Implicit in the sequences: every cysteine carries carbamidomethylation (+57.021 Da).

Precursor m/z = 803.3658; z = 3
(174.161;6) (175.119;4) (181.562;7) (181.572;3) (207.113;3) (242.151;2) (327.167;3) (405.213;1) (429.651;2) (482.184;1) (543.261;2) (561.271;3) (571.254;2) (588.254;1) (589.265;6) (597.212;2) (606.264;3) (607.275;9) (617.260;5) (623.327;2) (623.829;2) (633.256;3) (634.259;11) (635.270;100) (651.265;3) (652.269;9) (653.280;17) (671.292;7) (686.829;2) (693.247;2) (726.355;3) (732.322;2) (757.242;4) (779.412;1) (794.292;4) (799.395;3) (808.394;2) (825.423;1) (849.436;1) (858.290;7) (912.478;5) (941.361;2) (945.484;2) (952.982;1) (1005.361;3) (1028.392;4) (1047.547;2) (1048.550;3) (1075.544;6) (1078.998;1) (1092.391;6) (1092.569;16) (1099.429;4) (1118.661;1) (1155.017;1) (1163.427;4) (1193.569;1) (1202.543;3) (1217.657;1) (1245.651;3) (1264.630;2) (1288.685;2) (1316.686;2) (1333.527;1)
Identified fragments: 858.290 is y6, 1075.544 is b9, 1092.391 is y8, 912.478 is b8, 1163.427 is y9, 1099.429 is y9-CH4SO, 175.119 is y1, 1028.392 is y8-CH4SO, 757.242 is y5, 794.292 is y6-CH4SO, 1005.361 is y7, 1245.651 is b10, 327.167 is b6-NH3++, 799.395 is b7, 1048.550 is a9 13C, 1316.686 is b11, 941.361 is y7-CH4SO, 1047.547 is a9, 623.829 is b10++ 13C, 623.327 is b10++, 1288.685 is a11, 597.212 is y4, 693.247 is y5-CH4SO, 429.651 is y6++, 1217.657 is a10, 1333.527 is y10, 482.184 is y3
Best hit: TSEVRPELYK(ac)ASFTCDM(ox)CR - 0.99
Mods: acetylation on K10 and oxidation on M17 | Calculated monoisotopic mass: 2407.0607 Da | Precursor mass error: +6.2 ppm | Cleavages seen: 11 of 18 | Protein match: DNA replication licensing factor MCM6 (MCM6, P53091) | Location: 297-315 | Species: Saccharomyces cerevisiae | Neutral mass: 2407.076 Da

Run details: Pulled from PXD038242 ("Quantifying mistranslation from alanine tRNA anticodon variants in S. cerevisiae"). Source organism: Saccharomyces cerevisiae. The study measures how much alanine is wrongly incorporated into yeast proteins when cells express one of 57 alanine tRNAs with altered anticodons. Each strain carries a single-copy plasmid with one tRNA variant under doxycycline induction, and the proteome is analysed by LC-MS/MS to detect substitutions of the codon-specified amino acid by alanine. Conditions of this sample: material: cells; medium: medium lacking leucine and uracil. The proteins had been digested by trypsin. Fragmentation: HCD; instrument: Orbitrap Eclipse.